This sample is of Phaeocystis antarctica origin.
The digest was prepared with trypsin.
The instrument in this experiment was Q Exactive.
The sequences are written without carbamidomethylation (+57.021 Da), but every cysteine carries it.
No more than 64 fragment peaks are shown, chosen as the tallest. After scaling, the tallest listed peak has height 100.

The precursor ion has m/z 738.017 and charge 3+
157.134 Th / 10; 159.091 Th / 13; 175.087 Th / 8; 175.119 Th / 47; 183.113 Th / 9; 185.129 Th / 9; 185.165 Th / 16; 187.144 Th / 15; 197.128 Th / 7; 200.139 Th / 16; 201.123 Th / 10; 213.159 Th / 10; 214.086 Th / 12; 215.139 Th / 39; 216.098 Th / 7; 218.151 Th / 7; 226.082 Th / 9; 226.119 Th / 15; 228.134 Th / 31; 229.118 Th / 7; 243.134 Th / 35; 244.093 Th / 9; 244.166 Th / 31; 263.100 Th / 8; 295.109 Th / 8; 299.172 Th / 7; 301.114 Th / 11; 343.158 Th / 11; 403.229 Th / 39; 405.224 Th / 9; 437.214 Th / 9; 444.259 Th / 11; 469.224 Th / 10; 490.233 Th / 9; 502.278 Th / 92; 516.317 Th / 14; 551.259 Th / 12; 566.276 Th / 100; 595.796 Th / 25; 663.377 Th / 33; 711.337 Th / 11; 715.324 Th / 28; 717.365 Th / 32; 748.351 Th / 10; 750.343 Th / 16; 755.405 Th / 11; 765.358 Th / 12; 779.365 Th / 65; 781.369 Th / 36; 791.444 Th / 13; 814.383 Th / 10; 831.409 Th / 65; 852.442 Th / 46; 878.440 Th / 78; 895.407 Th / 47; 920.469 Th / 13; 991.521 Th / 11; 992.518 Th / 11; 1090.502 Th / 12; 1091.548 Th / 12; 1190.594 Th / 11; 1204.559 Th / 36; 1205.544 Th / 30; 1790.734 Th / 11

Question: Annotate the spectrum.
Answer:
175.119	y1 +R
469.224	y3 +FM[Oxidation]
566.276	y4 +P
781.369	y6 +SQ
895.407	y7 +N
228.134	b3 +GGL
343.158	b4 +D
490.233	b5 +F
1090.502	b10
1204.559	b11 +N
405.224	y3-CH4SO
502.278	y4-CH4SO
717.365	y6-CH4SO
831.409	y7-CH4SO
200.139	a3

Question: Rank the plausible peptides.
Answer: GGLDFLKDDENINSQPFM[Oxidation]R
Chance of being right: 0.99
Other contenders: -

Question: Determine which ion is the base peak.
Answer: m/z 566.276: y4, the last 4 residues (PFMR), charge 1+.

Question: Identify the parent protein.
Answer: Ribulose bisphosphate carboxylase large chain (rbcL, G9FID8), residues 199 to 217.